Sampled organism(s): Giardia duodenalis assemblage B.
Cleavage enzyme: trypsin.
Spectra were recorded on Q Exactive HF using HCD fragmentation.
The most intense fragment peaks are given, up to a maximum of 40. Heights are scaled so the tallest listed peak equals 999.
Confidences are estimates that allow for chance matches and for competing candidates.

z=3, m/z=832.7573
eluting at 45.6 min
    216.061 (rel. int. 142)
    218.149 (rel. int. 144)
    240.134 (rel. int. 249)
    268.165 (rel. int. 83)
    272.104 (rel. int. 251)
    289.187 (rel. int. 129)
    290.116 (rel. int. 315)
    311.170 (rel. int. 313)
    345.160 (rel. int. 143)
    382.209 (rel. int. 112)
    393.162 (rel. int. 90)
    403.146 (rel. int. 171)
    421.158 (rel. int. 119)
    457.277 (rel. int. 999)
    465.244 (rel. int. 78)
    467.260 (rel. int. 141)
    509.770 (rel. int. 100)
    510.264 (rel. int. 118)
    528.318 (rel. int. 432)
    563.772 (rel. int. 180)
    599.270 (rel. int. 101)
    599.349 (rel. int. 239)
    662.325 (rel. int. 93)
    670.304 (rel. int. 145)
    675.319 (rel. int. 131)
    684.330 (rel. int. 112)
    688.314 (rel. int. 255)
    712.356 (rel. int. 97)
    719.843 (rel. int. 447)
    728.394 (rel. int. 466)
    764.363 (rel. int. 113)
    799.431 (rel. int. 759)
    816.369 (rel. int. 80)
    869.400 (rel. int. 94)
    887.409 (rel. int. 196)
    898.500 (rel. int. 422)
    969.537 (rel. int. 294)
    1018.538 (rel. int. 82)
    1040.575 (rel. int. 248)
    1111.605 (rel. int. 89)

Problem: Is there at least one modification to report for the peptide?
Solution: The answer is no.

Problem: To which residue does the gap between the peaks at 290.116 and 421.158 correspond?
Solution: The peaks are 131.042 apart, matching methionine (M) with residue mass 131.040.

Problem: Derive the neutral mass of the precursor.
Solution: Subtract 1.00728 from the m/z and multiply the result by 3: 2495.250 Da.

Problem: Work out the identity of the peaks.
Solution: {"y2": 218.149, "int AAP": 240.134, "int PAV": 268.165, "b3-H2O": 272.104, "y3": 289.187, "b3": 290.116, "int AAPA": 311.170, "a4": 393.162, "b4-H2O": 403.146, "b4": 421.158, "y5": 457.277, "int PAVGAA": 467.260, "y6": 528.318, "y7": 599.349, "b7-H2O": 670.304, "b7": 688.314, "y8": 728.394, "y9": 799.431, "b9": 816.369, "b10-H2O": 869.400, "b10": 887.409, "y10": 898.500, "y11": 969.537, "y12": 1040.575, "y13": 1111.605}

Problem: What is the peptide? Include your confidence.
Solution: MASMPAVGAAPAAASTAAAVAEAAPAAAK, probability 99%